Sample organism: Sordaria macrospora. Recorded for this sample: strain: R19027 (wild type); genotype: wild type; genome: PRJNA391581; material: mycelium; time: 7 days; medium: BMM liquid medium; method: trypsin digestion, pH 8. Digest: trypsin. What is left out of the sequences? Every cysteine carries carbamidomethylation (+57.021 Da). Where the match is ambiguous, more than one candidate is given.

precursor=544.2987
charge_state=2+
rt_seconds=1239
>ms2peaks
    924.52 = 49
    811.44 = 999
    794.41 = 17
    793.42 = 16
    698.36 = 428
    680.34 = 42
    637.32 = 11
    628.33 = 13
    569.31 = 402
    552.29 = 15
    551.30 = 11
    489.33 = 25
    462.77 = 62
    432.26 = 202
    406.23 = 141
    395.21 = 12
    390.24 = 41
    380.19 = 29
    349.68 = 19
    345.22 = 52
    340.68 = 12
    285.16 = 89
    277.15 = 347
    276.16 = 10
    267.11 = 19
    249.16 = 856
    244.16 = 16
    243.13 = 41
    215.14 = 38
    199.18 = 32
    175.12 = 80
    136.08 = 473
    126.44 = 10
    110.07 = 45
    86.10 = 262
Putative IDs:
* YILEHSGIR (almost certain)
Formula: C49H78N14O14; Error: +0.6 ppm; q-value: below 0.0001; Protein match: Fatty acid synthase subunit alpha (SMACR_00841, A0A8S8ZM27); Residues: 621-629; Organism: Sordaria macrospora; Order not shown by the fragments: G7-I8
Marked peaks: 86.10 is immonium L/I, 110.07 is immonium H, 136.08 is immonium Y, 175.12 is y1, 215.14 is LE-CO internal, 243.13 is LE internal, 249.16 is a2, 267.11 is EH internal, 276.16 is y5-H2O++, 277.15 is b2, 285.16 is y5++, 340.68 is y6-H2O++, 345.22 is y3, 349.68 is y6++, 380.19 is LEH internal, 390.24 is b3, 395.21 is HSGI internal, 406.23 is y7++, 432.26 is y4, 462.77 is y8++, 551.30 is y5-H2O, 552.29 is y5-NH3, 569.31 is y5, 680.34 is y6-H2O, 698.36 is y6, 794.41 is y7-NH3, 811.44 is y7, 924.52 is y8